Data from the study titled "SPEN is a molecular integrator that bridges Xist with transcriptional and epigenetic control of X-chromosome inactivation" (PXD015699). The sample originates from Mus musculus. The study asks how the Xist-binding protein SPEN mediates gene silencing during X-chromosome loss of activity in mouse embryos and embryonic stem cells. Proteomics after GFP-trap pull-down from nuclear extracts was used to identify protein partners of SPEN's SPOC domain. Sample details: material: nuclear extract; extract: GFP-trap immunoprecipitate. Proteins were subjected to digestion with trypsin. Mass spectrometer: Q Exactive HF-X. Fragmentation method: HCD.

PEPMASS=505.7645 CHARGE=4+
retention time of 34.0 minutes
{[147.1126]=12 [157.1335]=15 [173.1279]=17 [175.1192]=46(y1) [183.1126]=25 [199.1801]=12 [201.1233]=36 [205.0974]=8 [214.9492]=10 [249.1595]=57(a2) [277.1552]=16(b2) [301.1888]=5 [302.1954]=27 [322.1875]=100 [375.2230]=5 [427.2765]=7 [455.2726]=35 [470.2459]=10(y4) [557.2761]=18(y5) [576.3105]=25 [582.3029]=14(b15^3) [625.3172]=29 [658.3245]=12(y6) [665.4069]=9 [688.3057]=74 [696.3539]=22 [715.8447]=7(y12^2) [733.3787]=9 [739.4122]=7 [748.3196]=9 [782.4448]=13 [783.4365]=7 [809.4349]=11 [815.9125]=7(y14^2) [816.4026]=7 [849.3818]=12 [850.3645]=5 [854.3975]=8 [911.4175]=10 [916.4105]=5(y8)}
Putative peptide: YLLSLKEKEEETSGHTR (confidence 0.99)
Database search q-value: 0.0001
Neutral mass: 2019.029 Da
Residues whose order the peaks leave open: Y1-L2, S4-L5, K6-E9, G14-H15